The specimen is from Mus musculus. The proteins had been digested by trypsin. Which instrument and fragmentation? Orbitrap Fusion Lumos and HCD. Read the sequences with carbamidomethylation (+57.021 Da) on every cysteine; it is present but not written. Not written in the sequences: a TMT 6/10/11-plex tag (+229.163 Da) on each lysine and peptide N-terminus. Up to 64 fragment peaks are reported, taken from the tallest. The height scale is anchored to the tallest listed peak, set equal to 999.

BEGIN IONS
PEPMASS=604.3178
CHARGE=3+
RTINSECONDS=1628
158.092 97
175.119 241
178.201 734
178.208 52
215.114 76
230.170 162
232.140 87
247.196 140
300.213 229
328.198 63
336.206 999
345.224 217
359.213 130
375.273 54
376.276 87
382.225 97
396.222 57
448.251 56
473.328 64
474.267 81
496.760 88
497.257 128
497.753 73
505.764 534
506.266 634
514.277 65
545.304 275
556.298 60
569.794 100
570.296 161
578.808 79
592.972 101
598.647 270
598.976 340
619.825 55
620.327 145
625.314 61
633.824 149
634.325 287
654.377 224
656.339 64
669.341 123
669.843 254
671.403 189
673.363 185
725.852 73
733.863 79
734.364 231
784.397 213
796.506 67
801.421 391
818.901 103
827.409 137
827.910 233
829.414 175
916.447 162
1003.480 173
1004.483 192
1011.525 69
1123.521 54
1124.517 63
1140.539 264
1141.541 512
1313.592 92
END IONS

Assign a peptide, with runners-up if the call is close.
LRGDHSDQQAELGR 0.99

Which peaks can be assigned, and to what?
336.206,b4++
506.266,b7++ 13C
505.764,b7++
801.421,y7
598.976,precursor-NH3+++ 13C
545.304,y5
598.647,precursor-NH3+++
1140.539,y10
175.119,y1
654.377,b4-NH3
345.224,y3
784.397,y7-NH3
1004.483,y9 13C
671.403,b4
673.363,y6
1003.480,y9
230.170,whole tag
916.447,y8
633.824,b9++
669.341,b10++
569.794,b8++
158.092,y1-NH3
496.760,b7-H2O++
232.140,y2
474.267,y4
733.863,b11++
215.114,y2-NH3
656.339,y6-NH3
328.198,y3-NH3
1124.517,y10-NH3 13C
625.314,b9-NH3++
396.222,b5-NH3++
448.251,b6++
1123.521,y10-NH3